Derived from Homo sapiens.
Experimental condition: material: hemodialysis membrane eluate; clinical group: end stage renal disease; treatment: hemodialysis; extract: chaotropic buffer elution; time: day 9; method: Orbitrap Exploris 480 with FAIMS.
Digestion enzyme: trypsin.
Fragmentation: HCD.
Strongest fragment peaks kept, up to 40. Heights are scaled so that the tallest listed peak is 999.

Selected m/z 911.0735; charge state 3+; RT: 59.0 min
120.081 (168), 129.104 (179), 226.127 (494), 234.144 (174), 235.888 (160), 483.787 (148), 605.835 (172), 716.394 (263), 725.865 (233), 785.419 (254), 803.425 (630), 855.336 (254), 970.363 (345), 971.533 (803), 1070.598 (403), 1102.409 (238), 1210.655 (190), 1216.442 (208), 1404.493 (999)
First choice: KGISTSAASPAVGTVGMDMDEDDDFSK (strong)
Modifications: none; Formula: C112H179N29O46S2; Error: -0.5 ppm; Explained intensity: 55%; Protein match: Apolipoprotein B-100 (APOB, P04114); Organism: Homo sapiens
Labelled peaks: 234.144 [y_2+], 855.336 [y_7+], 970.363 [y_8+], 1216.442 [y_10+], 1404.493 [y_12+], 716.394 [b_8+], 803.425 [b_9+], 129.104 [y_1-H2O+], 785.419 [b_9-H2O+], 120.081 [F immonium]